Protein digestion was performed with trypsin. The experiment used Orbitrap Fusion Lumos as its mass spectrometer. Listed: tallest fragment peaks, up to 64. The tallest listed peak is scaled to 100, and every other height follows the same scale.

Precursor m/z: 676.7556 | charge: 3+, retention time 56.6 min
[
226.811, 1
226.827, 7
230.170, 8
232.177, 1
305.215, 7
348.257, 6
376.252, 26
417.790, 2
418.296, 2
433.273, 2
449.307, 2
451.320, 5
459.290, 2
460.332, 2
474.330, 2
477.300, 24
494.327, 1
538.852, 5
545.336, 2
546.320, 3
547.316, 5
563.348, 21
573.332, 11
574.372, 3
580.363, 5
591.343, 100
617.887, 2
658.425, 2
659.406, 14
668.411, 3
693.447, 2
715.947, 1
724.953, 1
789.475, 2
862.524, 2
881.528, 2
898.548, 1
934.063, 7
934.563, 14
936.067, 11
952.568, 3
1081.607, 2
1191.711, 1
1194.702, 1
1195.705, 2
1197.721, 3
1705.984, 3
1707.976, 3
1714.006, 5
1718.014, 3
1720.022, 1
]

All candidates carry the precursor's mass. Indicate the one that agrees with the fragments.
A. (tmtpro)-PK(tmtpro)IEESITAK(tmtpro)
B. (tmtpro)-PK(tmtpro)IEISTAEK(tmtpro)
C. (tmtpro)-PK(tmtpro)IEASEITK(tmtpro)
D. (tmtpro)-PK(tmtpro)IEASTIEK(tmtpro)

Choose D, (tmtpro)-PK(tmtpro)IEASTIEK(tmtpro). The matched b and y ions number 8 for A, 10 for B, 11 for C and 15 for D.

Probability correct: 99%
Peak labels: 305.215 is cleaved tag, 417.790 is b_2^2+, 451.320 is y_1, 474.330 is b_3^2+, 538.852 is b_4^2+, 574.372 is b_5^2+, 580.363 is y_2, 617.887 is b_6^2+, 659.406 is b_7-H2O^2+, 668.411 is b_7^2+, 693.447 is y_3, 715.947 is b_8-H2O^2+, 724.953 is b_8^2+, 789.475 is b_9^2+, 881.528 is y_5, 934.563 is y_6-H2O, 952.568 is y_6, 1081.607 is y_7, 1194.702 is y_8, 1195.705 is y_8 M+1